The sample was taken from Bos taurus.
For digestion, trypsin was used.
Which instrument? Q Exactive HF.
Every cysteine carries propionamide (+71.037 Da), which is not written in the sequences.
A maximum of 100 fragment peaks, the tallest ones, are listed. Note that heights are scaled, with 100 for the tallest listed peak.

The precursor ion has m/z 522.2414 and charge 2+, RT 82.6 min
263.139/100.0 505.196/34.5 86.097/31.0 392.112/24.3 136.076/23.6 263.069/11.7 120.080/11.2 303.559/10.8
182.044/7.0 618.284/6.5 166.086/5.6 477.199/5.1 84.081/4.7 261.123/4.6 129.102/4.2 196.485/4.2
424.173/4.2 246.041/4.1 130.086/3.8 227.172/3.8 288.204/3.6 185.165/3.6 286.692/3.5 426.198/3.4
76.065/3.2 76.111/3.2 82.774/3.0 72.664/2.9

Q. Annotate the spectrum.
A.
ion	m/z
y1 +F	166.09
y2 +P	263.14
y3 +Y	426.20
b2 +DM[+15.9949]	263.07
b3 +E	392.11
b4 +L	505.20
b5 +I	618.28
a4	477.20
int. YP	261.12
imm L/I	86.10
imm F	120.08
imm Y	136.08

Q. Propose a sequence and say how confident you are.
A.
#1 DM[+15.9949]ELIYPF	near certain